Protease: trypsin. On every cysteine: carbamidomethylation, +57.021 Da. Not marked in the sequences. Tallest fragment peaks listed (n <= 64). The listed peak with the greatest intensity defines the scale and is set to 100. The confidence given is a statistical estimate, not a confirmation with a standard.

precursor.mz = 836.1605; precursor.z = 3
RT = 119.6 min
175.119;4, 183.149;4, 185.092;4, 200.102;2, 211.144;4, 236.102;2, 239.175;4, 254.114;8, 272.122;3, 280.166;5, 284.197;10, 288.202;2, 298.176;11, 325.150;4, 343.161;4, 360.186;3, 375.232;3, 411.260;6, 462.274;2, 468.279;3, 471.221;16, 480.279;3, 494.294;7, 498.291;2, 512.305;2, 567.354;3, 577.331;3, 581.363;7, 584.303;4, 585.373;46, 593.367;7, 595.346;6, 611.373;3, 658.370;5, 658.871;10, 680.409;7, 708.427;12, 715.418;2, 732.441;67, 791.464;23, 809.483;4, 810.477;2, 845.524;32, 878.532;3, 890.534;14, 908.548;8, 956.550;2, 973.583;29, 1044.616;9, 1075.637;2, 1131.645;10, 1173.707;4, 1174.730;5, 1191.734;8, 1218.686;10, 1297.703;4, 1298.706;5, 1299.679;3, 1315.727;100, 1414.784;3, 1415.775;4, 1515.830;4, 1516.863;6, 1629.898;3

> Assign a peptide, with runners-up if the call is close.
GILPLSPSLLTVPSSAQIFPLSLR
Confidence: very high
Other possibilities: -

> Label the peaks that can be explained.
175.119: y(1); 288.202: y(2); 375.232: y(3); 585.373: y(5); 732.441: y(6); 845.524: y(7); 973.583: y(8); 1044.616: y(9); 1131.645: y(10); 1218.686: y(11); 1315.727: y(12); 658.370: y(12)^2+; 1414.784: y(13); 1515.830: y(14); 284.197: b(3); 581.363: b(6); 878.532: b(9); 1191.734: b(12); 567.354: y(5)-18; 715.418: y(6)-17; 956.550: y(8)-17; 1297.703: y(12)-18; 1298.706: y(12)-17; 1173.707: b(12)-18; 183.149: internal-LP-28; 185.092: internal-SP; 200.102: internal-AQ; 211.144: internal-LP; 254.114: internal-SPS-18; 272.122: internal-SPS; 280.166: internal-PLS-18; 298.176: internal-PLS; 343.161: internal-PSSA; 411.260: internal-LPLS; 471.221: internal-PSSAQ; 512.305: internal-PSLLT; 584.303: internal-PSSAQI; 595.346: internal-PLSPSL; 611.373: internal-PSLLTV; 1415.775: y(13) 13C

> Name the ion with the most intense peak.
For m/z 1315.727, the assignment is y(12): the last 12 residues (PSSAQIFPLSLR), charge 1+.

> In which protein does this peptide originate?
Phospholipid/glycerol acyltransferase domain-containing protein (SMACR_02749, A0A8S8ZI19), residues 314 to 337.

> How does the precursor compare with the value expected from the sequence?
Computed m/z 836.1596, giving +1.0 ppm error.